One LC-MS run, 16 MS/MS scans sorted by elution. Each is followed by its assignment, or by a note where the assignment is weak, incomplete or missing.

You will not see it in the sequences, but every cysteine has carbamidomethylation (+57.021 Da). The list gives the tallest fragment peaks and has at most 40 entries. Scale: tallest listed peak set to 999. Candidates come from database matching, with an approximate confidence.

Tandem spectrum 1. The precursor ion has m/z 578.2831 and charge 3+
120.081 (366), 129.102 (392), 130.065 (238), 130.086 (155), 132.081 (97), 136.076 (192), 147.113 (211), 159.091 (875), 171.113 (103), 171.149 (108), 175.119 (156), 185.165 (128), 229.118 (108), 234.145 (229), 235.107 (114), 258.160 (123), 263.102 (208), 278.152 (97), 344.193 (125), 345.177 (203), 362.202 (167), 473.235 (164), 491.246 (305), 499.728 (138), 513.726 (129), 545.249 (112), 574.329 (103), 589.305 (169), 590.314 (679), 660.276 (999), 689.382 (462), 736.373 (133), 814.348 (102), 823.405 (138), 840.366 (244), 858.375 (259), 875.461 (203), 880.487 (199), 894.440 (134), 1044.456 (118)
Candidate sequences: no peptide assigned
Observed mass: 1731.827 Da

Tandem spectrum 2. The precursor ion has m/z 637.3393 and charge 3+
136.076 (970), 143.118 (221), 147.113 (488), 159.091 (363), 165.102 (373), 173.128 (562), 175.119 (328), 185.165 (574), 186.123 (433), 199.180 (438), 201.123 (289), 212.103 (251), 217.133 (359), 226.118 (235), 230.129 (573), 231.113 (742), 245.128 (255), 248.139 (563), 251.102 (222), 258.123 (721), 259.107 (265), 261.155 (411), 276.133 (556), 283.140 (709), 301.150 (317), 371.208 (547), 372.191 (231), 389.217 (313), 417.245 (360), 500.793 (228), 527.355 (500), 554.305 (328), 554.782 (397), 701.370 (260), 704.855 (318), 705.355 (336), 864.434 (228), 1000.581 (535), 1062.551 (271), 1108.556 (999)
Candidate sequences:
- QFLIN(+0.98)GKPFYFHGVNK (probable)
Mods: deamidation on N5
Chemical formula: C93H132N22O22
Precursor error: +3.9 ppm
Backbone bonds with an ion: 10 of 15
Observed mass: 1908.996 Da
Order not fixed by the main ion series: Q1-F2, N5-K7, P8-F9, G13-V14
Fragment assignments: y9 = 1108.56; Imm-Y = 136.08; b2-H2O = 258.12; a2 = 248.14; b2 = 276.13; b3-H2O = 371.21; y1 = 147.11; int. GK = 186.12; y2 = 261.16; y9²⁺ = 554.78; y4 = 417.25; int. PF-CO = 217.13; y12²⁺ M+1 = 705.36; y5 = 554.31; y12²⁺ = 704.86; int. N(+0.98)GK = 301.15; b3 = 389.22; b2-NH3 = 259.11; y6 = 701.37; int. PF = 245.13; b3-NH3 = 372.19; y7 = 864.43

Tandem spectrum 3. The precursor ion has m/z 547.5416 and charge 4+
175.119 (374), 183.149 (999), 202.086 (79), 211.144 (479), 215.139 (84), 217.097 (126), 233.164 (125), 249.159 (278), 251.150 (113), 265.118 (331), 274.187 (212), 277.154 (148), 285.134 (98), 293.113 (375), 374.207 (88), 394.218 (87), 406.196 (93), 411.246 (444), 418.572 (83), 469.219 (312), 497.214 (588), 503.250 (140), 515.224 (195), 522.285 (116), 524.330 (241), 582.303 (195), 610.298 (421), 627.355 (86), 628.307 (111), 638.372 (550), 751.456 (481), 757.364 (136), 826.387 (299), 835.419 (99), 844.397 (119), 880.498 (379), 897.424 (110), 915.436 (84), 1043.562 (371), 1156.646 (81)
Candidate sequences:
- ETFHIFSAPLYEINLHVR as its M+1 isotope (secure)
Mods: none
Chemical formula: C103H152N26O27
Backbone bonds with an ion: 12 of 17
Observed mass: 2186.137 Da (M+1 peak)
Order not fixed by the main ion series: E1-H4, F6-A8
Fragment assignments: int. PL-CO = 183.15; b4-H2O = 497.21; y5 = 638.37; y6 = 751.46; int. PL = 211.14; y3 = 411.25; b5-H2O = 610.30; y7 = 880.50; int. YE = 293.11; y1 = 175.12; y8 = 1043.56; int. YE-CO = 265.12; int. LY-CO = 249.16; y4 = 524.33; y2 = 274.19; b4 = 515.22; int. LY = 277.15; int. PLYE = 503.25; b6-H2O = 757.36; b7-H2O = 844.40; y8²⁺ = 522.29; int. HI = 251.15; b5 = 628.31; int. FH = 285.13; int. LYE = 406.20; int. PLY = 374.21; y3-NH3 = 394.22; y10²⁺ = 627.36; b8-H2O = 915.44; y10³⁺ = 418.57; y9 = 1156.65

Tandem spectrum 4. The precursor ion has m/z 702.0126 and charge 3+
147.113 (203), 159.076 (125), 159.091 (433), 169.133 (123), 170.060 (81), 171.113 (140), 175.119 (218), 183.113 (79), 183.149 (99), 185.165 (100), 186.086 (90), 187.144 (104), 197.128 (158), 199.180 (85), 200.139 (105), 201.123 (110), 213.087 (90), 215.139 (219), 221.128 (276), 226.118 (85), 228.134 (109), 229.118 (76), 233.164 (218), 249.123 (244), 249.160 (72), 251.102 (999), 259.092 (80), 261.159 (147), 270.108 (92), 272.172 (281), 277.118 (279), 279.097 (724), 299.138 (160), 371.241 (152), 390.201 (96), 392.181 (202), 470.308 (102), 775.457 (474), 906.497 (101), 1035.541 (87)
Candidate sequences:
- DYLFEIGTEEMPAHVVPR as its M+1 isotope (secure)
Mods: none
Chemical formula: C95H143N23O29S
Backbone bonds with an ion: 9 of 17
Observed mass: 2103.016 Da (M+1 peak)
Order not fixed by the main ion series: D1-Y2, F4-E9, P12-H14
Fragment assignments: a2 = 251.10; b2 = 279.10; y7 = 775.46; y2 = 272.17; int. FE = 277.12; int. FE-CO = 249.12; y1 = 175.12; int. LF-CO = 233.16; b3 = 392.18; int. VP = 197.13; y3 = 371.24; int. LF = 261.16; int. IG = 171.11; int. GT = 159.08; int. VP-CO = 169.13; y4 = 470.31; y8 = 906.50; int. LFE = 390.20; y9 = 1035.54; int. EE = 259.09

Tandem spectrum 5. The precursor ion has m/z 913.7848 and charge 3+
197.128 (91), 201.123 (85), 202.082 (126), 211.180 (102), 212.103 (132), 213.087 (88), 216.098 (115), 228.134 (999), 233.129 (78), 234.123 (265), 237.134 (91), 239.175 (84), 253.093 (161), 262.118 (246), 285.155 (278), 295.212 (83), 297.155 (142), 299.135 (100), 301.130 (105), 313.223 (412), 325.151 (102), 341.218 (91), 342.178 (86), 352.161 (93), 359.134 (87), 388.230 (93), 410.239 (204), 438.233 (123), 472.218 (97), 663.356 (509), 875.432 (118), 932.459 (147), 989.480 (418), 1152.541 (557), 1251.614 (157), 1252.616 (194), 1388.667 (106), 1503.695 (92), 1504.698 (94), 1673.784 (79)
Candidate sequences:
- GLGINFSQTFGIDHVYGGPDFQNVR as its M+1 isotope (probable)
Mods: none
Chemical formula: C124H180N34O37
Backbone bonds with an ion: 11 of 24
Observed mass: 2738.333 Da (M+1 peak)
Order not fixed by the main ion series: G1-G3, N5-I12, P19-D20, F21-Q22, N23-R25
Fragment assignments: b3 = 228.13; y10 = 1152.54; y5 = 663.36; y9 = 989.48; a4 = 313.22; int. GIN = 285.16; int. NF-CO = 234.12; int. NF = 262.12; y11 M+1 = 1252.62; int. DH = 253.09; y11 = 1251.61; y8 = 932.46; int. GGP = 212.10; b5-NH3 = 438.23; y7 = 875.43; int. SQ = 216.10; y12 = 1388.67; y13 M+1 = 1504.70; int. DHV = 352.16; y3 = 388.23; y13 = 1503.70; int. HV = 237.13; b4 = 341.22; int. PD = 213.09; int. QNV = 342.18

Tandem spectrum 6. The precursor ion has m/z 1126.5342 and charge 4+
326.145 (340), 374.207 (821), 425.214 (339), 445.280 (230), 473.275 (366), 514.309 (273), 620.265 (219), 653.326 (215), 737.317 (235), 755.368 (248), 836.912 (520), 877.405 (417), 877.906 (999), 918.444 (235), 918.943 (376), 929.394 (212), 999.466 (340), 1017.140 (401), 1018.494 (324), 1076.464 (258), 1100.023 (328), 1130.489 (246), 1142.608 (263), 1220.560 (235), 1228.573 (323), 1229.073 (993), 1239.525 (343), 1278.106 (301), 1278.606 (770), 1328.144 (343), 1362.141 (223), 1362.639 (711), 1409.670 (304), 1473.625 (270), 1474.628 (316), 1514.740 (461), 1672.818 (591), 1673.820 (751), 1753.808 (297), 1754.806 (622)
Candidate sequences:
- TGQQNGIDDFYYAPLYVVGNSYAQ(+0.98)YPFGNDYHQTVRPNK as its M+2 isotope (favoured)
- TGQQNGIDDFYYAPLYVVGN(+0.98)SYAQYPFGNDYHQTVRPNK as its M+2 isotope (outside chance)
Observed mass: 4502.108 Da (M+2 peak)
Fragment assignments for the first candidate: y21²⁺ = 1229.07; int. PLY = 374.21; y22²⁺ = 1278.61; y14 M+1 = 1673.82; y14 = 1672.82; y14²⁺ = 836.91; y26²⁺ = 1514.74; y15²⁺ M+1 = 918.94; int. PLYV = 473.28; y23²⁺ = 1328.14; b11 = 1239.53; y18²⁺ = 1100.02; y17²⁺ = 1018.49; b13 M+1 = 1474.63; y24²⁺ = 1409.67; y4 = 514.31; b13 = 1473.63; y9 = 1142.61; b10 = 1076.46; y21-NH3²⁺ = 1220.56; y15²⁺ = 918.44; b9 = 929.39

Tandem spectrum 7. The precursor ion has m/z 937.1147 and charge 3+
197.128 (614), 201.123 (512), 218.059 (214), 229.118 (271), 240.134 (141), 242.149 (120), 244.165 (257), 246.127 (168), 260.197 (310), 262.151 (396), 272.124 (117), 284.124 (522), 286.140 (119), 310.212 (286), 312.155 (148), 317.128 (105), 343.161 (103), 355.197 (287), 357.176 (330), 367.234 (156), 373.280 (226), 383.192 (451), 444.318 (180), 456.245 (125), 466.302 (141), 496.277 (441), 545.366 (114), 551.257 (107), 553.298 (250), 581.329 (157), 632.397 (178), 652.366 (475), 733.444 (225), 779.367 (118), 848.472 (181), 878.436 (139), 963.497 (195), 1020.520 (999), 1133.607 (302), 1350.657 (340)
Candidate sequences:
- ADPVLGVDMSSTGEVGCLGDDTSTALLK as its M+1 isotope (secure)
Mods: only the fixed ones
Chemical formula: C116H194N30O46S2
Backbone bonds with an ion: 16 of 27
Observed mass: 2808.322 Da (M+1 peak)
Order not fixed by the main ion series: A1-P3, D8-V15, G16-C17, L27-K28
Fragment assignments: y10 = 1020.52; int. PV = 197.13; b3 = 284.12; int. EV-CO = 201.12; b7 = 652.37; b4 = 383.19; b5 = 496.28; y13 = 1350.66; y2 = 260.20; y11 = 1133.61; a4 = 355.20; int. PVL = 310.21; int. EV = 229.12; b6 = 553.30; y3 = 373.28; y7 = 733.44; int. GC = 218.06; y9 = 963.50; y8 = 848.47; y4 = 444.32; y6 = 632.40; int. PVLGVD = 581.33; int. PVLG = 367.23; int. DPV = 312.16; int. PVLGV = 466.30; int. GEV = 286.14; int. GVD = 272.12; y5 = 545.37; int. VGC = 317.13; int. GEVG = 343.16

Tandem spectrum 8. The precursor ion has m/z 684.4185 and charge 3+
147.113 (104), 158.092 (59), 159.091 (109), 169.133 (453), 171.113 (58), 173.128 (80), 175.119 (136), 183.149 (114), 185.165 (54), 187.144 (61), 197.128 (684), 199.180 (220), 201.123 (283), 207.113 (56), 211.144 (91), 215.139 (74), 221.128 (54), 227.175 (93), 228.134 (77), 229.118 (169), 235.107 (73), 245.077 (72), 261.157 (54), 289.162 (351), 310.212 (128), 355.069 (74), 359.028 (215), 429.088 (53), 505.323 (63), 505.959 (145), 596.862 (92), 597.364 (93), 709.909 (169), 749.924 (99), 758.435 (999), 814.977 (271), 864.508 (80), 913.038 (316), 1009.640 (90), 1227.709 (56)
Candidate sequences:
- IIPVLPPELRPLVPLDGGR (uncertain)
Observed mass: 2050.234 Da
Fragment assignments: y14²⁺ = 758.44; int. PV = 197.13; int. PV-CO = 169.13; y3 = 289.16; y17²⁺ = 913.04; int. LD-CO = 201.12; y15²⁺ = 814.98; a2 = 199.18; int. LD = 229.12; y13²⁺ = 709.91; y1 = 175.12; int. IPV = 310.21; int. IP-CO = 183.15; y14-NH3²⁺ = 749.92; b2 = 227.18; y11²⁺ M+1 = 597.36; y11²⁺ = 596.86; int. IP = 211.14; y16²⁺ = 864.51; y1-NH3 = 158.09

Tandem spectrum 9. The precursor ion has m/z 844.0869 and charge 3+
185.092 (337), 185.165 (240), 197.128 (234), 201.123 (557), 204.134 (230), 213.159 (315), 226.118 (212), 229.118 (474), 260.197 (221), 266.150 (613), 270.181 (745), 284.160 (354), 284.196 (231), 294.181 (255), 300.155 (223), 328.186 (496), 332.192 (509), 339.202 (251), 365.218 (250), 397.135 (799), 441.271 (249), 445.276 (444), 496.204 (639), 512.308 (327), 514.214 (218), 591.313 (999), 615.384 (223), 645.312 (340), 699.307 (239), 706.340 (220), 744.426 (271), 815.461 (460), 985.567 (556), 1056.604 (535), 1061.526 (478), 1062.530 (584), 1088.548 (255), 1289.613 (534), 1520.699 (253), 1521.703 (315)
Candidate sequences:
- DDPSVIGVILSGSPYSVHDPEAFK as its M+1 isotope (probable)
Mods: none
Chemical formula: C114H173N27O38
Backbone bonds with an ion: 7 of 23
Observed mass: 2529.239 Da (M+1 peak)
Order not fixed by the main ion series: D1-V5, I6-L10, S11-S13, P14-H18, P20-E21, F23-K24
Fragment assignments: y5 = 591.31; b4-H2O = 397.14; int. VIG = 270.18; b5-H2O = 496.20; int. PSV-H2O = 266.15; y11 = 1289.61; int. PSV = 284.16; y11²⁺ = 645.31; y14 M+1 = 1521.70; y2 = 294.18; y14 = 1520.70; y3 = 365.22; int. PYSVHD = 699.31; y6 = 706.34; b5 = 514.21

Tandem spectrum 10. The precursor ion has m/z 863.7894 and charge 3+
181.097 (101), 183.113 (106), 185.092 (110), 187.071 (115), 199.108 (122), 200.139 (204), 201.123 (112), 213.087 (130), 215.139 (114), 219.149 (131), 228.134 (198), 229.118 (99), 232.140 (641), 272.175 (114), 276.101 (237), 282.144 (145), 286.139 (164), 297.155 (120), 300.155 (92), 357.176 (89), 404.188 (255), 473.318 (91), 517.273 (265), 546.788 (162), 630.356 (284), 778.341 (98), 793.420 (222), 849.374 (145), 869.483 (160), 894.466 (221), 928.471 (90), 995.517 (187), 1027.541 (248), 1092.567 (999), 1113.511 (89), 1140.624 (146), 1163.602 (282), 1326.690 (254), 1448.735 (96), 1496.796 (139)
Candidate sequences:
- TSTTSLLSHVLGEVAPTTYLIGDGR as its M+1 isotope (secure)
Mods: none
Chemical formula: C113H186N30O39
Backbone bonds with an ion: 13 of 24
Observed mass: 2588.346 Da (M+1 peak)
Order not fixed by the main ion series: T1-H9, G12-E13, G22-D23, G24-R25
Fragment assignments: y10 = 1092.57; y2 = 232.14; y6 = 630.36; y11 = 1163.60; y5 = 517.27; y4 = 404.19; b13 = 1326.69; b10 = 1027.54; y7 = 793.42; y8 = 894.47; y9 = 995.52; int. GEV = 286.14; y10²⁺ = 546.79; b11 = 1140.62; int. LGE-H2O = 282.14; b15 = 1496.80; int. PT = 199.11; int. GE = 187.07; int. SL = 201.12; int. SL-H2O = 183.11; int. PT-H2O = 181.10; int. EV = 229.12; y14 = 1448.74; int. LGE = 300.16; b9 = 928.47; int. GEVA = 357.18

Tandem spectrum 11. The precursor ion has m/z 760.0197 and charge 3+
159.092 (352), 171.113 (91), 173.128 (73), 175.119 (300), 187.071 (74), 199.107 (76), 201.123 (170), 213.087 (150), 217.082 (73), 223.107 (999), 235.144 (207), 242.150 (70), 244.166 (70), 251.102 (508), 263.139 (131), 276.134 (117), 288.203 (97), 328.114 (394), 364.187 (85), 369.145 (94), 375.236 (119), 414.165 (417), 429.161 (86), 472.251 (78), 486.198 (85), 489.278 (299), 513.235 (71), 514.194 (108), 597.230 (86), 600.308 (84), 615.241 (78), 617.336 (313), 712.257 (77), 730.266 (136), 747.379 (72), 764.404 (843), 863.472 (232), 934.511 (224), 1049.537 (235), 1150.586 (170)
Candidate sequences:
- SYYVTPDDWTDAVFQNSLR as its M+1 isotope (secure)
Mods: none
Chemical formula: C103H145N25O34
Backbone bonds with an ion: 13 of 18
Observed mass: 2277.037 Da (M+1 peak)
Order not fixed by the main ion series: S1-Y2, T5-W9
Fragment assignments: a2 = 223.11; y6 = 764.40; b2 = 251.10; b3 = 414.17; int. PDD = 328.11; Imm-W = 159.09; y5 = 617.34; y1 = 175.12; y4 = 489.28; y9 = 1049.54; y7 = 863.47; y8 = 934.51; int. YV-CO = 235.14; int. VT = 201.12; y10 = 1150.59; int. PD = 213.09; int. PDDWTD = 730.27; int. YV = 263.14; y3 = 375.24; int. FQ = 276.13; int. PDDW = 514.19; y2 = 288.20; int. AV = 171.11; int. TPDD = 429.16; int. YVT = 364.19; y5-NH3 = 600.31; int. PDDWT = 615.24; y4-NH3 = 472.25; int. TP = 199.11; int. DA = 187.07; int. TD = 217.08; int. VT-CO = 173.13; y6-NH3 = 747.38; b4 = 513.24

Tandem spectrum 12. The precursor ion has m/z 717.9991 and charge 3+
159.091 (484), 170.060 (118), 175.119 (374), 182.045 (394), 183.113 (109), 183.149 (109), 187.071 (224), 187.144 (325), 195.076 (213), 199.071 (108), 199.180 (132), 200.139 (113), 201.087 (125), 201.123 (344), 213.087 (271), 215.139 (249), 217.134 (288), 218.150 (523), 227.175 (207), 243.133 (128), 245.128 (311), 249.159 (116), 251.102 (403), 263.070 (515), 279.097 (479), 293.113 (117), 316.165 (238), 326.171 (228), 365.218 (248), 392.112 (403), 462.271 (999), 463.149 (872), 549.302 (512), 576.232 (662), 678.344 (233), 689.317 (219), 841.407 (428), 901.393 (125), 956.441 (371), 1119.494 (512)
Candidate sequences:
- DM(+15.99)EAILETIYDYESPFAK as its M+1 isotope (secure)
Mods: oxidation on M2
Chemical formula: C97H143N19O34S
Backbone bonds with an ion: 13 of 17
Protein: Aldehyde-alcohol dehydrogenase (adhE, A0ABR7KBY2)
Protein positions: 865-882
Observed mass: 2150.975 Da (M+1 peak)
Order not fixed by the main ion series: D1-M2, E7-I9, A17-K18
Fragment assignments: y4 = 462.27; b4 = 463.15; b5 = 576.23; y2 = 218.15; b2 = 263.07; y9 = 1119.49; y5 = 549.30; int. YD = 279.10; y7 = 841.41; b3 = 392.11; int. YD-CO = 251.10; y8 = 956.44; y2-NH3 = 201.12; int. TI-CO = 187.14; int. PF = 245.13; int. PF-CO = 217.13; int. TI = 215.14; y3 = 365.22; int. PFA = 316.17; y6 = 678.34; b6 = 689.32; int. IL = 227.18; int. IL-CO = 199.18; int. LE = 243.13; int. EA = 201.09; b8-H2O = 901.39; int. YE = 293.11; y2-H2O = 200.14; y3²⁺ = 183.11; b2-CH4SO = 199.07

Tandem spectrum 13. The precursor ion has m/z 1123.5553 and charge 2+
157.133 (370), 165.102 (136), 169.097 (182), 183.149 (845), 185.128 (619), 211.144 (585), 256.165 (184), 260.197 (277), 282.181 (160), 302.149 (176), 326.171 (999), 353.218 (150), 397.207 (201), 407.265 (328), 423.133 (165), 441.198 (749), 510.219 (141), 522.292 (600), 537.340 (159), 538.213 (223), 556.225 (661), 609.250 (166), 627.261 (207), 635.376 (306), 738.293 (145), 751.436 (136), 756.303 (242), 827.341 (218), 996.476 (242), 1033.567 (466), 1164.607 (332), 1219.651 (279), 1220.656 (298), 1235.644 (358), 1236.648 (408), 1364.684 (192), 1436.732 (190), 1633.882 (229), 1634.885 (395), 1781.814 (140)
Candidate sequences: unidentified
Observed mass: 2245.096 Da

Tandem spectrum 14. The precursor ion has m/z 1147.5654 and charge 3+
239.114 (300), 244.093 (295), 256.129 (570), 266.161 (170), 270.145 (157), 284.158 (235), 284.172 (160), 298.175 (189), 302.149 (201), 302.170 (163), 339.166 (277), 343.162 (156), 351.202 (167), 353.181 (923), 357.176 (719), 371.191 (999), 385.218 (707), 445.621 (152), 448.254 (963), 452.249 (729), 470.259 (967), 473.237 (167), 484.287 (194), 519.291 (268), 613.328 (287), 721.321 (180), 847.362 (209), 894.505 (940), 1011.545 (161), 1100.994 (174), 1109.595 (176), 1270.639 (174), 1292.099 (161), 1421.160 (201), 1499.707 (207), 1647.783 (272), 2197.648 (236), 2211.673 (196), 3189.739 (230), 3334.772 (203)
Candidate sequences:
- TISSVINSFFGTNPLSQFM(+15.99)DQTNPLAEVTHK as its M+1 isotope (uncertain)
- TISSVIN(+0.98)SFFGTNPLSQFM(+15.99)DQTNPLAEVTHK (outside chance)
- TISSVINSFFGTN(+0.98)PLSQFM(+15.99)DQTNPLAEVTHK (outside chance)
Deamidation and a 13C precursor both add about 1 Da.
Observed mass: 3439.674 Da (M+1 peak)
Fragment assignments for the first candidate: b4-H2O = 371.19; b5-H2O = 470.26; y8 = 894.51; y3 = 385.22; y5 = 613.33; b3-H2O = 284.16; y13 = 1499.71; y4 = 484.29; int. PLS = 298.18; y10 = 1109.60; y2-H2O = 266.16; b3 = 302.17; y2 = 284.17

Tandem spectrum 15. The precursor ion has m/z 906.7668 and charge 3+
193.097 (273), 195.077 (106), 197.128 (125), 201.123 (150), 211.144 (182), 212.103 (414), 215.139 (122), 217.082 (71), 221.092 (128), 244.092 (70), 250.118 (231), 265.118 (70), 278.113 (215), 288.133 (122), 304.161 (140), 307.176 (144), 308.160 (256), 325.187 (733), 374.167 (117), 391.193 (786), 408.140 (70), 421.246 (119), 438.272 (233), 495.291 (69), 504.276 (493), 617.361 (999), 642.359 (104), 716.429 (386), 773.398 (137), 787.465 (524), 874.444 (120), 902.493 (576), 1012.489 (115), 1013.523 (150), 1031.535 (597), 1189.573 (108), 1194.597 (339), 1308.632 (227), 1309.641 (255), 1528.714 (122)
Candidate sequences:
- NPLIGFMTWEGYNYEDAVLLSER as its M+1 isotope (probable)
- NPLIGFMTWEGYN(+0.98)YEDAVLLSER (outside chance)
Deamidation and a 13C precursor both add about 1 Da.
Mods: none
Chemical formula: C124H181N29O38S
Backbone bonds with an ion: 18 of 22
Observed mass: 2717.279 Da (M+1 peak)
Order not fixed by the main ion series: N1-P2, W9-E10, G11-Y12, E22-R23
Fragment assignments for the first candidate: y5 = 617.36; y3 = 391.19; b3 = 325.19; y9 = 1031.54; y8 = 902.49; y7 = 787.47; y4 = 504.28; b2 = 212.10; y6 = 716.43; y10 = 1194.60; int. GY-CO = 193.10; b3-NH3 = 308.16; y11 M+1 = 1309.64; b4 = 438.27; int. YN-CO = 250.12; y11 = 1308.63; int. YN = 278.11; int. PL = 211.14; int. LS = 201.12; y9-H2O = 1013.52; b3-H2O = 307.18; y2 = 304.16; b7 = 773.40; int. GY = 221.09; int. TW = 288.13; y13 = 1528.71; b8 = 874.44; b4-NH3 = 421.25; y3-NH3 = 374.17; b10 = 1189.57; b2-NH3 = 195.08; b6 = 642.36; int. SE = 217.08; int. YED = 408.14; b5 = 495.29

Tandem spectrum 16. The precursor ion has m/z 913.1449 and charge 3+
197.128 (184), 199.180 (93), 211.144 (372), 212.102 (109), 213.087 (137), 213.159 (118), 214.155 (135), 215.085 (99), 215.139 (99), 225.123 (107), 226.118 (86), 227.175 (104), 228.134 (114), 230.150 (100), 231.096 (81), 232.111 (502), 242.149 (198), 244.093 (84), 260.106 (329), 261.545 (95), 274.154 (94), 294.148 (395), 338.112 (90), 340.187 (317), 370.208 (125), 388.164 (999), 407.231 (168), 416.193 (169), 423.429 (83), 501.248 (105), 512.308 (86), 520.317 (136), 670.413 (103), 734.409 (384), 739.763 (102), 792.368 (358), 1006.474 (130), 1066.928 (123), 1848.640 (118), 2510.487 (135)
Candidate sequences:
- CVQIQYPIETGPGFNALIDVLLM(+15.99)K as its M+2 isotope (favoured)
- CVQIQYPIETGPGFN(+0.98)ALIDVLLM(+15.99)K as its M+1 isotope (outside chance)
Deamidation and a 13C precursor both add about 1 Da.
Observed mass: 2736.413 Da (M+2 peak)
Fragment assignments for the first candidate: b3 = 388.16; a2 = 232.11; y2 = 294.15; y6 = 734.41; int. PI = 211.14; b6 = 792.37; b2 = 260.11; int. PIE = 340.19; int. QI = 242.15; int. PGFN = 416.19; y3 = 407.23; int. ET-H2O = 213.09; y4 = 520.32; int. QI-CO = 214.16; int. QIQ = 370.21; int. VL = 213.16; int. VQ = 228.13; int. GPG = 212.10; b4 = 501.25; int. LI = 227.18; y6-CH4SO = 670.41; y2-CH4SO = 230.15; int. LI-CO = 199.18; int. ET = 231.10

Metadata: Digestion protease: trypsin. MS/MS on Q Exactive, fragmentation by HCD.